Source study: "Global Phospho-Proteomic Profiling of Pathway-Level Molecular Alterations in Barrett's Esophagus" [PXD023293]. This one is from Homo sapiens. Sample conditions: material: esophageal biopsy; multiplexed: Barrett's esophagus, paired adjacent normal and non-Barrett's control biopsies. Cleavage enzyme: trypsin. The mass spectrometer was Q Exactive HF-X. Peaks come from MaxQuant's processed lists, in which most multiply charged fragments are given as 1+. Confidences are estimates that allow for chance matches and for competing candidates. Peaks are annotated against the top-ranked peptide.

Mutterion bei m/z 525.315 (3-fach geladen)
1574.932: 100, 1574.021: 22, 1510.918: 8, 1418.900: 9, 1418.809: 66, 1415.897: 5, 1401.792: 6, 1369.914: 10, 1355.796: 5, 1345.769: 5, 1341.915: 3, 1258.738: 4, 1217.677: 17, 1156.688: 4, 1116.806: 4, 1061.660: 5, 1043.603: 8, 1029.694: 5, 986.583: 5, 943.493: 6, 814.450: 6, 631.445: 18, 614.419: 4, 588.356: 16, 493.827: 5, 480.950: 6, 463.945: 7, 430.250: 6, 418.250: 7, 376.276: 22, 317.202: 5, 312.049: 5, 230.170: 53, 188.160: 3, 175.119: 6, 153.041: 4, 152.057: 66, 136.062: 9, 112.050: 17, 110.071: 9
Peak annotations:
230.170 whole tag
376.276 y1
631.445 y3
588.356 b4
1043.603 y7
418.250 b2
814.450 b6
943.493 b7
986.583 y6
317.202 b1
614.419 y3-NH3
1156.688 y8
First choice: (tmt)-STLGPEEVRK(tmt) (confidence 0.99)
Molecular formula: C63[13C]8H122N16[15N]2O21; Calculated monoisotopic mass: 1572.9241 Da; Matched intensity: 27%; Bonds covered: 7 of 9; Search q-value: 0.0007; Taxon: Homo sapiens; Observed mass: 1572.923 Da; Stretches of unproven order: P5-E6, V8-R9